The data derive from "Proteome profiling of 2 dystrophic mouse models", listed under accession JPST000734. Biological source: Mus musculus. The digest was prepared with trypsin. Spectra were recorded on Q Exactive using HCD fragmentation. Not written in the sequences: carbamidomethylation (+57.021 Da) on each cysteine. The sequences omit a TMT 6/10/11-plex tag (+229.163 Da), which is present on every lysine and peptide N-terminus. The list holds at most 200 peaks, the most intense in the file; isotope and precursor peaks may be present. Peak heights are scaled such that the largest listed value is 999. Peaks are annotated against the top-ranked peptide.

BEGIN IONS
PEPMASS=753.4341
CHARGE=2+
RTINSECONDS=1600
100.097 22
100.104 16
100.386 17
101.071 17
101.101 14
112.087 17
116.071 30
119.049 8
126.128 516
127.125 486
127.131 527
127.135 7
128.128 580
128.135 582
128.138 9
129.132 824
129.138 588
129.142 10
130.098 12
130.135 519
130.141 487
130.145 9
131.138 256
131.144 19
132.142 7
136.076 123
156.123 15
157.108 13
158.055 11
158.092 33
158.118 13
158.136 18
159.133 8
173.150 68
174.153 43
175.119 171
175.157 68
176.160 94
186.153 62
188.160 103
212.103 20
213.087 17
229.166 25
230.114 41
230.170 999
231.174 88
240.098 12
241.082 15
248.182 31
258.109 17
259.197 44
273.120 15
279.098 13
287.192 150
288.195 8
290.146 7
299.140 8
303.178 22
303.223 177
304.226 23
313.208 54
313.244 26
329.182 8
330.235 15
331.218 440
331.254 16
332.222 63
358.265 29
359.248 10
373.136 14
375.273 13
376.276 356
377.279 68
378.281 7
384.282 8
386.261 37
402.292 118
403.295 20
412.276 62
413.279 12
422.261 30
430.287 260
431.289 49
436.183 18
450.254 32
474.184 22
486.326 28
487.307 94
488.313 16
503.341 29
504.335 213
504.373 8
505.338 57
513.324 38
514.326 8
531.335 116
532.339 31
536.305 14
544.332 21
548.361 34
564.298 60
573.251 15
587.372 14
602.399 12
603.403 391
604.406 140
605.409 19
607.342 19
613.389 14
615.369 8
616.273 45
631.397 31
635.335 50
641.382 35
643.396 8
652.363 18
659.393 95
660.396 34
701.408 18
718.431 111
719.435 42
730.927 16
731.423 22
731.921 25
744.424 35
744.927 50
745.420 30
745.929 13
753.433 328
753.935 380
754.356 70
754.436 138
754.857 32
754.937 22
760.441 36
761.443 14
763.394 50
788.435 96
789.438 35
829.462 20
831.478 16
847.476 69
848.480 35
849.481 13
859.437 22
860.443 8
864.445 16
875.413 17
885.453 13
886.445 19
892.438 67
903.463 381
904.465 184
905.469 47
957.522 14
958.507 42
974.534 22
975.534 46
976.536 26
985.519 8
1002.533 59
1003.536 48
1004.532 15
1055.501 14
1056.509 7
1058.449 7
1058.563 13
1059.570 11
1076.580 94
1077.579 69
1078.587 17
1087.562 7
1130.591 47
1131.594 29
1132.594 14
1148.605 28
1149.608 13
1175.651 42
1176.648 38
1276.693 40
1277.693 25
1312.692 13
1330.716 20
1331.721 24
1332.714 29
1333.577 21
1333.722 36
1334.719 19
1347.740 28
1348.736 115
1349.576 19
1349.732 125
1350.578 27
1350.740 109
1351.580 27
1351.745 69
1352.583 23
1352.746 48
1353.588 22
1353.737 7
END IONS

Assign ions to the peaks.
101.071 Imm-Q, 126.128 tag reporter, 127.125 tag reporter, 127.131 tag reporter, 127.135 tag reporter, 128.128 tag reporter, 128.135 tag reporter, 128.138 tag reporter, 129.132 tag reporter, 129.138 tag reporter, 129.142 tag reporter, 130.135 tag reporter, 130.141 tag reporter, 130.145 tag reporter, 131.138 tag reporter, 131.144 tag reporter, 132.142 tag reporter isotope, 212.103 int. TQ-H2O, 230.114 int. TQ, 230.170 whole tag, 231.174 whole tag isotope, 240.098 int. QE-H2O, 258.109 int. QE, 303.223 a1, 304.226 a1 isotope, 329.182 int. VTQ, 331.218 b1, 332.222 b1 isotope, 358.265 y1-H2O, 359.248 y1-NH3, 373.136 int. QED, 376.276 y1, 377.279 y1 isotope, 378.281 y1 2nd isotope, 402.292 a2, 403.295 a2 isotope, 412.276 b2-H2O, 413.279 b2-H2O isotope, 430.287 b2, 431.289 b2 isotope, 474.184 int. TQED, 486.326 y2-H2O, 487.307 y2-NH3, 488.313 y2-NH3 isotope, 503.341 a3, 504.335 y2, 505.338 y2 isotope, 513.324 b3-H2O, 514.326 b3-H2O isotope, 531.335 b3, 532.339 b3 isotope, 603.403 y3, 604.406 y3 isotope, 605.409 y3 2nd isotope, 631.397 a4, 641.382 b4-H2O, 659.393 b4, 660.396 b4 isotope, 701.408 y4-NH3, 718.431 y4, 719.435 y4 isotope, 744.424 precursor-H2O++, 744.927 precursor-NH3++, 753.433 precursor++, 753.935 precursor++ isotope, 754.436 precursor++ 2nd isotope, 754.937 precursor++ 3rd isotope, 760.441 a5, 761.443 a5 isotope, 788.435 b5, 789.438 b5 isotope, 829.462 y5-H2O, 847.476 y5, 848.480 y5 isotope, 849.481 y5 2nd isotope, 885.453 b6-H2O, 903.463 b6, 904.465 b6 isotope, 905.469 b6 2nd isotope, 957.522 y6-H2O, 958.507 y6-NH3, 974.534 a7, 975.534 y6, 976.536 y6 isotope, 1002.533 b7, 1003.536 b7 isotope, 1004.532 b7 2nd isotope, 1058.563 y7-H2O, 1059.570 y7-H2O isotope, 1076.580 y7, 1077.579 y7 isotope, 1078.587 y7 2nd isotope, 1130.591 b8, 1131.594 b8 isotope, 1132.594 b8 2nd isotope, 1175.651 y8, 1176.648 y8 isotope

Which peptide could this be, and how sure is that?
TVTQEDVQK (prob. 99%)

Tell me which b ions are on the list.
b1, b2, b3, b4, b5, b6, b7 and b8.